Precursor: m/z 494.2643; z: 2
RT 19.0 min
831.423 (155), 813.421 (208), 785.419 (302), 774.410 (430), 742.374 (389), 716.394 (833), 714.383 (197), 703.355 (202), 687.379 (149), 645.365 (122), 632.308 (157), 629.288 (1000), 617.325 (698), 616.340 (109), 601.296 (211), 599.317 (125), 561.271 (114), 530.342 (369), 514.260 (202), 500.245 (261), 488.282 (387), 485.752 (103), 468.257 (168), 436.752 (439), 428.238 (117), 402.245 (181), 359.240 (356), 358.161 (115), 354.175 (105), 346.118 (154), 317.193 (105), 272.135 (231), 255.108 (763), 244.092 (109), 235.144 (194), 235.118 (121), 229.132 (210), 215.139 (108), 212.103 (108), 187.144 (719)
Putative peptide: DRVEEIAR
Reliability: 99%
PTMs: none | Elemental formula: C40H70N14O15 | Mass error: -0.5 ppm | Bond coverage: 6 of 7 | Protein match: Uncharacterized protein (LMXM_15_0260, E9AQ27) | Location: 255-262 | Organism: Leishmania mexicana | Precursor neutral mass: 986.514 Da
Assigned peaks:
- y3, 359.24
- y4, 488.28
- y5, 617.33
- y6, 716.39
- y7(2+), 436.75
- b2, 272.14
- b4, 500.25
- b5, 629.29
- b6, 742.37
- y2-NH3, 229.13
- y5-H2O, 599.32
- y7-NH3(2+), 428.24
- b2-NH3, 255.11
- b3-NH3, 354.18
- a5, 601.30
- a6, 714.38
- precursor-NH3(2+), 485.75
- int. VEE, 358.16
- int. RVEE, 514.26

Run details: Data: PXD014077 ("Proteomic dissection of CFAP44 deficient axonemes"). The material is from Leishmania mexicana MHOM/GT/2001/U1103. The study asks how loss of the axonemal protein CFAP44 changes the protein composition of the Leishmania mexicana flagellar axoneme. Flagellar skeletons were purified from CFAP44 knockout promastigotes and the parental Cas9 T7 line and compared by label-free quantitative proteomics. Protease used: trypsin. Recorded with HCD fragmentation (instrument: Q Exactive).